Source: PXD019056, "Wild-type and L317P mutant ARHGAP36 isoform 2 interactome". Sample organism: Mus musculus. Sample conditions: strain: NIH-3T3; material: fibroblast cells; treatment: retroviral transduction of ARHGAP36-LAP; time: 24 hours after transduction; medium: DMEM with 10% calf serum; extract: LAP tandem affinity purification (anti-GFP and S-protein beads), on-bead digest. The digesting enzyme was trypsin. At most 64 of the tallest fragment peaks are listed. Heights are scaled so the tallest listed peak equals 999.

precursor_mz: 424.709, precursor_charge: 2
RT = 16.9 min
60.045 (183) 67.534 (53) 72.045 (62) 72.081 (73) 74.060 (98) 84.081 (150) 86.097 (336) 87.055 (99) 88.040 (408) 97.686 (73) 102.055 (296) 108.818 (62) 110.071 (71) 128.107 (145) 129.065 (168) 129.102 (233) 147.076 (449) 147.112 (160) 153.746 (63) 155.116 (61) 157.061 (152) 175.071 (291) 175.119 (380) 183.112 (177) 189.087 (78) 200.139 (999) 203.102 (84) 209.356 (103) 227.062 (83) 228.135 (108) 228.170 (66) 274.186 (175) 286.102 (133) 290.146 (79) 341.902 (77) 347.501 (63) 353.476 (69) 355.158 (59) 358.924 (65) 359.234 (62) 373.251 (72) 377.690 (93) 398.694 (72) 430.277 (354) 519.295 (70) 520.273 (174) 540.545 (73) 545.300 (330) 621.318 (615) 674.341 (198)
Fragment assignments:
175.119,y1 +R
274.186,y2 +V
373.251,y3 +V
430.277,y4 +G
545.300,y5 +D
674.341,y6 +E
175.071,b2 +SS
157.061,b2-H2O
286.102,b3-H2O
60.045,a1
147.076,a2
72.081,imm V
88.040,imm D
102.055,imm E
Possible sequences:
* SSEDGVVR (very high, 99%)
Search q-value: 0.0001; Protein's organism: Mus musculus; Precursor neutral mass: 847.403 Da